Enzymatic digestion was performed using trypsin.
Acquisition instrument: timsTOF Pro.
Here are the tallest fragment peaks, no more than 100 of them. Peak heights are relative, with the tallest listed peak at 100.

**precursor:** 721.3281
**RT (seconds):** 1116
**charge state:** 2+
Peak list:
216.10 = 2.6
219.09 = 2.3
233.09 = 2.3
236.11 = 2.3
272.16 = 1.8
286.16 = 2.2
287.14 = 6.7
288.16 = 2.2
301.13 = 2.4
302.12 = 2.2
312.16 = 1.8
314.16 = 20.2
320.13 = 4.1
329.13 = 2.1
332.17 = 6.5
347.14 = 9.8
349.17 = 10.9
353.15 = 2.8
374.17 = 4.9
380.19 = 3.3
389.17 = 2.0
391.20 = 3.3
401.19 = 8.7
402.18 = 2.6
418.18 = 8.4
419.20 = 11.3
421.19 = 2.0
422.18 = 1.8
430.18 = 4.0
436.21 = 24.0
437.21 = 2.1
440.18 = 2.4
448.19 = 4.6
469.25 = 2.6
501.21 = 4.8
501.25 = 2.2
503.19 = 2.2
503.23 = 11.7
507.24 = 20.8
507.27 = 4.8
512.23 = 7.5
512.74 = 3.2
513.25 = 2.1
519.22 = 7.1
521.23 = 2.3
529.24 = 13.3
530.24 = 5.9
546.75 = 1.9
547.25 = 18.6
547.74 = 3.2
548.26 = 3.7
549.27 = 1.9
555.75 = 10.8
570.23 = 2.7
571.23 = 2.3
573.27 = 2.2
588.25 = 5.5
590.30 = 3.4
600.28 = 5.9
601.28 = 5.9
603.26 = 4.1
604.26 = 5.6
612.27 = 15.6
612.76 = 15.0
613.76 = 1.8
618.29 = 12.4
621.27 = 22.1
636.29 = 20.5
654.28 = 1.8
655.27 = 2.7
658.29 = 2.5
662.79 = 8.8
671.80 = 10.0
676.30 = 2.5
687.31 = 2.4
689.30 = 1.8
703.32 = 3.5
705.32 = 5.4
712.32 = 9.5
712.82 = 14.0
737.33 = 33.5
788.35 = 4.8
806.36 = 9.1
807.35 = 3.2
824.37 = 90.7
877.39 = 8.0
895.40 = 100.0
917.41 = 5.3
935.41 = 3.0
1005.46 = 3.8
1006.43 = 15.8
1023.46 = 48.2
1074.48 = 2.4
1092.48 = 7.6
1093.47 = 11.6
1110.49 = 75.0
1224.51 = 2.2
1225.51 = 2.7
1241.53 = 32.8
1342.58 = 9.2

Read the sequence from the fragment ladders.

The precursor's neutral mass is 1440.642 Da, given m/z 721.3281 and charge 2+.

y ions, from the C-terminus, starting at water plus a proton (19.018):
y 349.17: +330.15 = a gap, perhaps C(+71.04) + R
y 436.21: +87.04 = S
y 507.24: +71.03 = A
y 636.29: +129.05 = E
y 737.33: +101.04 = T
y 824.37: +87.04 = S
y 895.40: +71.03 = A
y 1023.46: +128.06 = Q
y 1110.49: +87.03 = S
y 1241.53: +131.04 = M
y 1342.58: +101.05 = T
Beyond the last y ion, up to the whole peptide (MH+): 99.07 = V

b ions in order from the N-terminus, measured from a proton (1.007):
b 332.17: +331.16 = a gap of unknown composition
b 419.20: +87.03 = S
b 547.25: +128.05 = Q
b 618.29: +71.04 = A
b 705.32: +87.03 = S
b 806.36: +101.04 = T
b 935.41: +129.05 = E
b 1006.43: +71.02 = A
b 1093.47: +87.04 = S
How far from the last b ion to MH+ minus water? 330.17 = a gap of unknown composition

These steps get as far as VTMSQASTEAS{330.15}, leaving the gaps open.

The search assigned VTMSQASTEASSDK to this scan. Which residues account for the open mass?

SDK weighs 330.154, for the gap of 330.15.
Total: 1440.640 Da calculated, 1440.642 Da from the precursor.

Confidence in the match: 99%
Fragment matches:
216.10	int. SQ
233.09	int. TM
302.12	int. TMS-H2O
314.16	b3-H2O
320.13	int. TMS
329.13	int. MSQ-H2O
332.17	b3
347.14	int. MSQ
349.17	y3
389.17	int. ASTE
401.19	b4-H2O
418.18	int. MSQA
419.20	b4
436.21	y4
448.19	int. TMSQ
503.23	y10-H2O^2+
507.24	y5
512.23	y10^2+
529.24	b5-H2O
546.75	y11-H2O^2+
547.25	b5
555.75	y11^2+
590.30	a6
600.28	b6-H2O
612.27	y12-H2O^2+
612.76	y12-NH3^2+
618.29	b6
621.27	y12^2+
636.29	y6
662.79	y13-H2O^2+
671.80	y13^2+
687.31	b7-H2O
705.32	b7
712.32	prec-H2O^2+
712.82	prec-NH3^2+
737.33	y7
788.35	b8-H2O
806.36	b8
807.35	y8-NH3
824.37	y8
877.39	y9-H2O
895.40	y9
917.41	b9-H2O
935.41	b9
1005.46	y10-H2O
1006.43	b10
1023.46	y10
1092.48	y11-H2O
1093.47	b11
1110.49	y11
1224.51	y12-NH3
1225.51	y12-NH3 13C
1241.53	y12
1342.58	y13